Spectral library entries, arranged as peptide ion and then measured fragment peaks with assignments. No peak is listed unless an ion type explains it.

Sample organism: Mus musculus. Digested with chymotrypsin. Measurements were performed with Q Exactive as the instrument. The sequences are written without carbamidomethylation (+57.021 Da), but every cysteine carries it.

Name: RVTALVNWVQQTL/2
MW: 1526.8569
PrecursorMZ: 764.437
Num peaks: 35
132.102 20 y1+
159.092 100 imm(W)
212.103 13 int. QT-H2O
215.139 3 y2-H2O+
228.135 13 int. VQ
230.113 13 int. QT
233.150 35 y2+
257.125 19 int. QQ
273.136 8 int. NW-CO
301.129 13 int. NW
340.162 10 int. QQT-H2O
343.198 28 y3-H2O+
356.192 4 int. VQQ
358.173 11 int. QQT
361.207 9 y3+
377.734 4 b7++
400.197 12 int. VNW
428.261 7 b4+
470.771 22 b8++
471.261 26 y4-H2O+
513.351 11 a5+
541.346 34 b5+
612.418 18 a6+
640.417 46 b6+
648.360 6 b11++
754.458 95 b7+
912.543 41 a8+
940.537 71 b8+
1011.609 68 a9+
1022.569 3 b9-NH3+
1039.604 84 b9+
1139.663 23 a10+
1167.665 52 b10+
1267.728 14 a11+
1295.723 14 b11+
Probability: 0.99

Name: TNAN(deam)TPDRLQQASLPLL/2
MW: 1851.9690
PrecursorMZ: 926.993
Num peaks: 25
183.149 72 int. LP-CO
199.073 3 b2-NH3+
211.144 80 int. LP
216.098 19 b2+
245.186 17 y2+
269.125 3 b3-H2O+
287.136 11 b3+
324.231 3 y3-H2O+
342.239 100 y3+
402.162 4 b4+
455.323 9 y4+
503.206 5 b5+
620.797 5 b11++
647.310 3 b12-H2O++
656.313 4 b12++
690.824 18 b13-H2O++
699.825 4 b13++
1094.524 5 b10-H2O+
1112.536 16 b10+
1240.597 10 b11+
1311.626 13 b12+
1380.653 9 b13-H2O+
1398.658 20 b13+
1483.757 73 a14+
1511.745 90 b14+
Probability: 0.95